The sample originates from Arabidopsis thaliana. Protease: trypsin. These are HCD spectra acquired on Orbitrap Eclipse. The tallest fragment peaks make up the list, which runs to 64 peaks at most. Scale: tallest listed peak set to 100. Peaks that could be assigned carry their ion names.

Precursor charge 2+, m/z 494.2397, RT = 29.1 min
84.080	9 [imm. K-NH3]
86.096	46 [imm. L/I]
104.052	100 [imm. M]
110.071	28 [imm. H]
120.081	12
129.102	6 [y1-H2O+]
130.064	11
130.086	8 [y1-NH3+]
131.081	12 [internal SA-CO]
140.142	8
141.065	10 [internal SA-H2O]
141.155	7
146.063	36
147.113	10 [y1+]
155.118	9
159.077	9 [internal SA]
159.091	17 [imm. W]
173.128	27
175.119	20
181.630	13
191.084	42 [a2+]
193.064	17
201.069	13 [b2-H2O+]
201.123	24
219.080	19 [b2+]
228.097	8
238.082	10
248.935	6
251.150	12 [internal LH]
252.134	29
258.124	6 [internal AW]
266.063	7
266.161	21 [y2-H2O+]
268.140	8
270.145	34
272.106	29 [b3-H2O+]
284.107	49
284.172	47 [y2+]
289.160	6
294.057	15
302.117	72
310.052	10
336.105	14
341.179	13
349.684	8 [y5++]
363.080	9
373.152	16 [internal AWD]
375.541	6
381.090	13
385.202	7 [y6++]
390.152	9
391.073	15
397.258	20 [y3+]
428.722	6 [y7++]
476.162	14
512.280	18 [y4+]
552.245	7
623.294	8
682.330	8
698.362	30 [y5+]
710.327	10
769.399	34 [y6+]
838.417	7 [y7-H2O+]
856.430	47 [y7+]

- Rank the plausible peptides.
  MSAWDLHK
Estimated probability: 0.99